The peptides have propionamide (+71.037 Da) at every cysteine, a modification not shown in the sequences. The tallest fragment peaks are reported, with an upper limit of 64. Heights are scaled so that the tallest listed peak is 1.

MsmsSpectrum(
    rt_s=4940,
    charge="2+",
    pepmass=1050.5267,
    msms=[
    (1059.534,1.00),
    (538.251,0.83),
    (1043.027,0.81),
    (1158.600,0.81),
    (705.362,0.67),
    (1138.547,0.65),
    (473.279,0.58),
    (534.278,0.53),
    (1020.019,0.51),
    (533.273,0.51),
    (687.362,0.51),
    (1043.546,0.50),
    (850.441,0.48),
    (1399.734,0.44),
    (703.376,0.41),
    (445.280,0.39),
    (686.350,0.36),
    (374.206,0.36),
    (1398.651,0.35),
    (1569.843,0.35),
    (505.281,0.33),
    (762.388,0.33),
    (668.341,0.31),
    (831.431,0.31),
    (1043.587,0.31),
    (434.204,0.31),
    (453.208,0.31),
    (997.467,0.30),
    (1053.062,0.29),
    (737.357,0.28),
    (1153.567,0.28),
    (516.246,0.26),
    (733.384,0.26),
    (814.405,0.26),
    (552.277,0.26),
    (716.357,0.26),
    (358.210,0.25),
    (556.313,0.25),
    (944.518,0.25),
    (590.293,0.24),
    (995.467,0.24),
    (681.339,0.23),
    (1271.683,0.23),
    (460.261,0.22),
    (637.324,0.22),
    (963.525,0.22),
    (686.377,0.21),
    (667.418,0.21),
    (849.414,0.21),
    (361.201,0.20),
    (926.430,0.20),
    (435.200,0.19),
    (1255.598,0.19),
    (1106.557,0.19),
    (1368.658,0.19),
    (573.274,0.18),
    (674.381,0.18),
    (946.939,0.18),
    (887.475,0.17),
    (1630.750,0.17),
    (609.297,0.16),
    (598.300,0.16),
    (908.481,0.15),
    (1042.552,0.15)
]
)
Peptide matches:
- SFANTLVDVCAYAGSGNVLK - 55%
- something else - 45%
Explained peaks: 674.381 = y7; 716.357 = b7-NH3; 733.384 = b7; 908.481 = y9; 1153.567 = y11

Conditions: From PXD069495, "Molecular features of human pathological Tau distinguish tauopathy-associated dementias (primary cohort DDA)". This sample is of Homo sapiens origin. Conditions of this sample: material: cerebral cortex; clinical group: chronic traumatic encephalopathy; extract: sarkosyl-insoluble fraction. For digestion, trypsin was used. Instrument: timsTOF Pro.